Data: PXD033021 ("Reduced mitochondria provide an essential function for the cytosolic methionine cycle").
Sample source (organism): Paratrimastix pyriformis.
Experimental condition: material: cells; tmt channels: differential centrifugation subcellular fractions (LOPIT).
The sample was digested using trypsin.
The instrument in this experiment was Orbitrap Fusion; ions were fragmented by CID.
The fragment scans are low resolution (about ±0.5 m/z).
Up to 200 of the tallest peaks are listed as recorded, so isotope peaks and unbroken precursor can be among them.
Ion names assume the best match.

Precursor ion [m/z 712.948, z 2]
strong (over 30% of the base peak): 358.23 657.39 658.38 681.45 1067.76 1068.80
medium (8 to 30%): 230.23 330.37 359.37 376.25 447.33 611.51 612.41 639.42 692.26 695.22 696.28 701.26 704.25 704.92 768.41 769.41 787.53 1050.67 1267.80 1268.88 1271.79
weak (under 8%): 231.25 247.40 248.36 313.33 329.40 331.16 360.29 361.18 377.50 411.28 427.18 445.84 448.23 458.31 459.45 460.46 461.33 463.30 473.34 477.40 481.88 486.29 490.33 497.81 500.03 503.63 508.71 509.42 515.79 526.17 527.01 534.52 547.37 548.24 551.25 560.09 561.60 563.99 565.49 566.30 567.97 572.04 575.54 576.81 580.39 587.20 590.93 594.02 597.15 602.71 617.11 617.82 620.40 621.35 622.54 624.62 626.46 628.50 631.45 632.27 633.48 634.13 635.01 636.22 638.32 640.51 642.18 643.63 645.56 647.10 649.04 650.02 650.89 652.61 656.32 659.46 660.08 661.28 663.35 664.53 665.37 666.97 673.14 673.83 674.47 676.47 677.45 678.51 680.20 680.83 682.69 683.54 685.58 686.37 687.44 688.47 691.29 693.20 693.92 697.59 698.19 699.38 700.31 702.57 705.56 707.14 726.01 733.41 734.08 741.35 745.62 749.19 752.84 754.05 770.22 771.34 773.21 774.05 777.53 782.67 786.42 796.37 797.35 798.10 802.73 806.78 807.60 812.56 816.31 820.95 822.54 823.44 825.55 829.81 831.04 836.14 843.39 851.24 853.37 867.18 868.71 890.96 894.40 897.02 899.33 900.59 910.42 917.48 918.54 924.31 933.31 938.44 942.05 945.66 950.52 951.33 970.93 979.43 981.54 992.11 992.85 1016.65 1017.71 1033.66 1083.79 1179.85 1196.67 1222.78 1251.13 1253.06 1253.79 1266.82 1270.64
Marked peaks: 376.25 = y1; 447.33 = y2; 657.39 = y4; 1067.76 = y8; 358.23 = b1; 639.42 = b4; 768.41 = b5; 1050.67 = y8-NH3; 621.35 = b4-H2O; 330.37 = a1; 704.25 = parent-H2O^2; 704.92 = parent-NH3^2; 359.37 = b1 iso1
Leading candidate: [TMT6plex]-QPALEPLAK[TMT6plex], strong
PTMs: a TMT 6/10/11-plex tag on the N-terminus and a TMT 6/10/11-plex tag on K9; Molecular formula: C60[13C]8H115N13[15N]2O17; Monoisotopic mass: 1423.8804 Da; Matched intensity: 23%; Bonds covered: 5 of 8; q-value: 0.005; Source protein: V-type proton ATPase subunit (PAPYR_3653, A0ABQ8UM46); Species: Paratrimastix pyriformis; Neutral mass: 1423.881 Da; Order taken from the database: P2-L4, P6-L7